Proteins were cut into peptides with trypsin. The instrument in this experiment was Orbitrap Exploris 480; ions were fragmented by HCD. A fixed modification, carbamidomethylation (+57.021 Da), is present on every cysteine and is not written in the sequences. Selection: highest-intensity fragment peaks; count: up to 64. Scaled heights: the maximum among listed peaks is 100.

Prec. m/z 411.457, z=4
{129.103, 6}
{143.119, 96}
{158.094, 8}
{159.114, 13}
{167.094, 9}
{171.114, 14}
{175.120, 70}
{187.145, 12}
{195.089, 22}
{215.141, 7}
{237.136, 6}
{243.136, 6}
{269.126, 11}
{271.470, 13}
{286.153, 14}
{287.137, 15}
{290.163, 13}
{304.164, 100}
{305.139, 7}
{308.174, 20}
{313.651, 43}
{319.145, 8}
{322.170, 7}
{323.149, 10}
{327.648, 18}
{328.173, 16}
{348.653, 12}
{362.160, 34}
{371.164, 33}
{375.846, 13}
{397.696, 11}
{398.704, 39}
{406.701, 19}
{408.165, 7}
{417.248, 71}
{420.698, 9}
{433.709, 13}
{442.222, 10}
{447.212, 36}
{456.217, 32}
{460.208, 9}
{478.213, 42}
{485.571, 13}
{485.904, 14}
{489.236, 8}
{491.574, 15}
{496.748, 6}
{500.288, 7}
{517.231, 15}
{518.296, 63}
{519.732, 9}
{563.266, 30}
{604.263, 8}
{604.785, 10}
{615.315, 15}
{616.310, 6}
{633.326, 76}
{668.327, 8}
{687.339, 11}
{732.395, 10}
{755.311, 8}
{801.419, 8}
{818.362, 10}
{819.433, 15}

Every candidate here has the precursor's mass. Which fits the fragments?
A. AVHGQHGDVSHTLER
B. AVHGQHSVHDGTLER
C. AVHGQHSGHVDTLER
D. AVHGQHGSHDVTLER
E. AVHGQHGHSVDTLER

E.

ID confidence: almost certain
Assigned peaks:
304.164: y2
143.119: a2
633.326: y5
417.248: y3
175.120: y1
518.296: y4
447.212: b9-18^2+
456.217: b9^2+
563.266: b11^2+
195.089: internal HG
308.174: b3
615.315: y5-18
491.574: y13^3+
819.433: y7
287.137: y2-17
286.153: y2-18
171.114: b2
290.163: b3-18
375.846: b11^3+
187.145: internal TL-28
687.339: b7
732.395: y6
604.785: b12-18^2+
323.149: internal HGQ
460.208: internal HGQH
167.094: internal HG-28
158.094: y1-17
801.419: y7-18
668.327: y12^2+
215.141: internal TL
500.288: y4-18
243.136: internal LE
496.748: b10-18^2+
237.136: internal VH